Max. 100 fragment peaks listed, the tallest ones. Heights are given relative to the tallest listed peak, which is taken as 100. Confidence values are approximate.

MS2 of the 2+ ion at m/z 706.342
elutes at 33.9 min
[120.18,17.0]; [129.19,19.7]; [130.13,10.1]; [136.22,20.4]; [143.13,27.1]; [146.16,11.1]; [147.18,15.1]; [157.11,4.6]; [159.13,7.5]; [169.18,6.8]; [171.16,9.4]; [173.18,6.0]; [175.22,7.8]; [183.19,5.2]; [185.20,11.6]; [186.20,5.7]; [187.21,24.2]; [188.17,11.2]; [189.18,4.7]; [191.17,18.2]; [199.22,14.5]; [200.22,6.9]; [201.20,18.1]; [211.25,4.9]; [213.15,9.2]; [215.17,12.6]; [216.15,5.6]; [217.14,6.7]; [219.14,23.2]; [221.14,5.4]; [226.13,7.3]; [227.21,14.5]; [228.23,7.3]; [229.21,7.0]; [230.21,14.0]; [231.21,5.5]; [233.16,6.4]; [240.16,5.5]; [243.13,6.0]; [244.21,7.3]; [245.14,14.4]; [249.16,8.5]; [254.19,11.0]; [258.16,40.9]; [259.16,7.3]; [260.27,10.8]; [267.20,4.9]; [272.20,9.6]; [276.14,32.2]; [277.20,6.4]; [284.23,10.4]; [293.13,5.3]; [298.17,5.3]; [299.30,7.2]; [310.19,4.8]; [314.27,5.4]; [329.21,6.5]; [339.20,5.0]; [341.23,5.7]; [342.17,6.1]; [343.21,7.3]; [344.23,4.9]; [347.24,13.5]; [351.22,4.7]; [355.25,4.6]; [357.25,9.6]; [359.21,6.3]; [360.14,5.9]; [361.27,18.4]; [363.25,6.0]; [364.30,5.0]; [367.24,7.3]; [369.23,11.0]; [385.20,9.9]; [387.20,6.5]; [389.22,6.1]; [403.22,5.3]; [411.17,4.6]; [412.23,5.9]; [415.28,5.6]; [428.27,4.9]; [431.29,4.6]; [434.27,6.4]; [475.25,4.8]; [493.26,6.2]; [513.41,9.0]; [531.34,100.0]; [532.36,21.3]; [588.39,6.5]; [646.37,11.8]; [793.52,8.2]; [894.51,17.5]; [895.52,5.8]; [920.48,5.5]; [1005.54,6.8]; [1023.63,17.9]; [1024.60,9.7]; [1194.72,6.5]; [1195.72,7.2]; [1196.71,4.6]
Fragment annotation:
- y1 +K, 147.18
- y2 +L, 260.27
- y3 +S, 347.24
- y4 +S, 434.27
- y5 +P, 531.34
- y6 +D, 646.37
- y7 +F, 793.52
- y8 +T, 894.51
- y9 +E, 1023.63
- b2 +MS, 219.14
- b3 +G, 276.14
- b4 +I, 389.22
- y1-H2O, 129.19
- y3-H2O, 329.21
- y5-H2O, 513.41
- y9-H2O, 1005.54
- b2-H2O, 201.20
- b3-H2O, 258.16
- a2, 191.17
- a4, 361.27
- Imm-F, 120.18
- y5 13C, 532.36
- y8 13C, 895.52
- y9 13C, 1024.60
Best hit: MSGIETFDPSSLK (almost certain, 99%)
Backbone bonds with an ion: 11 of 12 | Measured neutral mass: 1410.669 Da | Cleavage: one end was not made by the enzyme

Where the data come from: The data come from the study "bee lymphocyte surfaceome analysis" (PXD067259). The sample analysed here came from Apis mellifera. The study maps the cell surface proteome (surfaceome) of honey bee hemocytes to catalogue proteins that mediate immune cell interactions. Hemocytes were shaved with trypsin to release surface peptides, which were analysed by shotgun proteomics alongside transcriptomics. Experimental condition: material: hemocytes; extract: cell-surface tryptic shaving peptides. The sample was digested using trypsin. Mass spectrometer Orbitrap Exploris 240, fragmentation HCD. Fragment masses are of low resolution, good to about 0.5 m/z.